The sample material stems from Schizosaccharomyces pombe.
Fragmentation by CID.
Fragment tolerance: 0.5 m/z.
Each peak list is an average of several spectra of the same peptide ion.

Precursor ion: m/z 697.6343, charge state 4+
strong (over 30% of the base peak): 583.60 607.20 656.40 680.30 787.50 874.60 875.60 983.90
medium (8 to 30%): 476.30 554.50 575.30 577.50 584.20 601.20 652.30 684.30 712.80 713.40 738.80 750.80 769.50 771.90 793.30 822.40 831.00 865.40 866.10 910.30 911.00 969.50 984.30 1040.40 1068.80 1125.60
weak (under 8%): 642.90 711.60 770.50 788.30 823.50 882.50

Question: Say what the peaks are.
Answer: 476.30 y4; 575.30 y5 +V; 769.50 y7 +GH; 882.50 y8 +I; 642.90 y12^2; 711.60 y13^2 +H; 874.60 y16^2 +PTQ; 583.60 y16^3; 910.30 y17^2 +A; 607.20 y17^3; 983.90 y18^2 +F; 656.40 y18^3; 1068.80 y20^2 +GL; 1125.60 y21^2 +L; 793.30 y22^3 +Q; 831.00 y23^3 +I; 652.30 b6; 822.40 b8 +GL; 969.50 b9 +F; 684.30 b13^2; 865.40 y8-NH3 or y16-H2O^2; 1040.40 b10 or y19^2; 770.50 y7+i; 823.50 b8+i

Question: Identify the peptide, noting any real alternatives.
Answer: APEIQLGLFAPTQHTSTLIGHVLTSR
Match probability: 99%
Also possible: n/a

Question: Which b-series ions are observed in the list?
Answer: b6, b8, b9 and b13.

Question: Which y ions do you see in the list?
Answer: y4, y5, y7, y8, y12, y13, y16, y17, y18, y20, y21, y22 and y23.

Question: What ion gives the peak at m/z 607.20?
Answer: Identity of m/z 607.20: y17^3 - the last 17 residues (APTQHTSTLIGHVLTSR), charge 3+.